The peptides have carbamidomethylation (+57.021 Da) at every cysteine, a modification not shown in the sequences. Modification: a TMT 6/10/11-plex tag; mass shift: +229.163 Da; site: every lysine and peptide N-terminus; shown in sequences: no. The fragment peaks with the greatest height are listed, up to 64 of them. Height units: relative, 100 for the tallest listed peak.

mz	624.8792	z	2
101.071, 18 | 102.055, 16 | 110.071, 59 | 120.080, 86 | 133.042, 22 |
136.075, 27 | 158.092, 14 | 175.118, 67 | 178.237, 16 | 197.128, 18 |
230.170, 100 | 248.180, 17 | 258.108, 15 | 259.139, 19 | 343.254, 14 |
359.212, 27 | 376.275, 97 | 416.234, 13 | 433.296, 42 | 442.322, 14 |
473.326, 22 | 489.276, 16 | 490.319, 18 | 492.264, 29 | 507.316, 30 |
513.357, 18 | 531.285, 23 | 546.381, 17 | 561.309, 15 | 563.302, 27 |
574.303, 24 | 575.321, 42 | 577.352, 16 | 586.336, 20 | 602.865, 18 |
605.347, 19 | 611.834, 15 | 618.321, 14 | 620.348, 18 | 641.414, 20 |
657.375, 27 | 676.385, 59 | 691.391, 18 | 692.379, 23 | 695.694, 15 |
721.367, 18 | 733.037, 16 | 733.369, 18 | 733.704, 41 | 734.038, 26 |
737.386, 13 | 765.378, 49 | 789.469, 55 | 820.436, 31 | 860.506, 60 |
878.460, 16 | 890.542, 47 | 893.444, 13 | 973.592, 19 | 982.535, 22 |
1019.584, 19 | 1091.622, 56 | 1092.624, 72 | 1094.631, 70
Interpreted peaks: {"y1": 175.118, "y8": 890.542, "b1": 359.212, "b2": 416.234, "b3": 563.302, "b4": 676.385, "b5": 789.469, "b6": 860.506, "b7": 973.592, "y1-NH3": 158.092, "y2-NH3": 259.139, "imm. E": 102.055, "imm. F": 120.080, "intact tag": 230.170}
Sequence: EGFILALTR
Confidence: 99%
Mods: only the fixed ones; Chemical formula: C55[13C]4H98N13[15N]O15; Calculated mass: 1247.7441 Da; Explained intensity: 32%; Cleavages seen: 8 of 8; Protein match: N-acetyl-D-glucosamine kinase (NAGK, A0ABI7XNZ7); Protein positions: 304-312; Species: Felis catus; Measured neutral mass: 1247.744 Da

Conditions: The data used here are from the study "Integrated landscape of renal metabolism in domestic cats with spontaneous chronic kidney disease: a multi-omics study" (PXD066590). This sample is of Felis catus origin. Tissue bead-beaten in RIPA, spiked with beta-lactoglobulin, reduced, alkylated, acetone precipitated, trypsin/Lys-C digested, TMT 6-plex labelled, pooled, RP and SCX cleaned; nanoLC-MS/MS on Orbitrap Fusion Lumos, three injections per TMT set. Sample details: material: kidney cortex. Digest: trypsin. MS/MS acquired on Orbitrap Fusion Lumos.